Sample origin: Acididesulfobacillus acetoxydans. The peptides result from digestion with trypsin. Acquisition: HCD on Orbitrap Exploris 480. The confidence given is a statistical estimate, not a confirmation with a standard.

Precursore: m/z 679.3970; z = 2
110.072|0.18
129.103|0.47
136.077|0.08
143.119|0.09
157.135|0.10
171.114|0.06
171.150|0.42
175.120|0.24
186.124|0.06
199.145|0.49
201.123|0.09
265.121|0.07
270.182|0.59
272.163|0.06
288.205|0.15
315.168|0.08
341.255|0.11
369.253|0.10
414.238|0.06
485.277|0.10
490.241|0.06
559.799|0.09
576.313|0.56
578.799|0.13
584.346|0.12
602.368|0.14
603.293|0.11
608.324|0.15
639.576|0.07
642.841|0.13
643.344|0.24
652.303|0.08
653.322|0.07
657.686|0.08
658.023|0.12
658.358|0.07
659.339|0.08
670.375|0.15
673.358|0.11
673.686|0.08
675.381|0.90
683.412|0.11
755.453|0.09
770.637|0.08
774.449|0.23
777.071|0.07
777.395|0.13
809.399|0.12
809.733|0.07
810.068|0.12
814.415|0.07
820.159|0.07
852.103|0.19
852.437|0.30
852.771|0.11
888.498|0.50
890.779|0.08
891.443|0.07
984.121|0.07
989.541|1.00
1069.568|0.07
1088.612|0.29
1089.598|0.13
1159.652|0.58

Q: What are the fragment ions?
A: 175.120 -> y1 | 576.313 -> y6 | 675.381 -> y7 | 774.449 -> y8 | 888.498 -> y9 | 989.541 -> y10 | 1088.612 -> y11 | 1159.652 -> y12 | 199.145 -> b2 | 270.182 -> b3 | 369.253 -> b4 | 584.346 -> b6 | 683.412 -> b7 | 658.358 -> y7-NH3 | 171.150 -> a2 | 341.255 -> a4 | 143.119 -> VA-CO internal | 171.114 -> VA internal | 201.123 -> VT internal | 272.163 -> AVT internal | 315.168 -> VTN internal | 414.238 -> VTNV internal

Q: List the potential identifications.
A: VVAVTNVVGSSVAR, probability 99%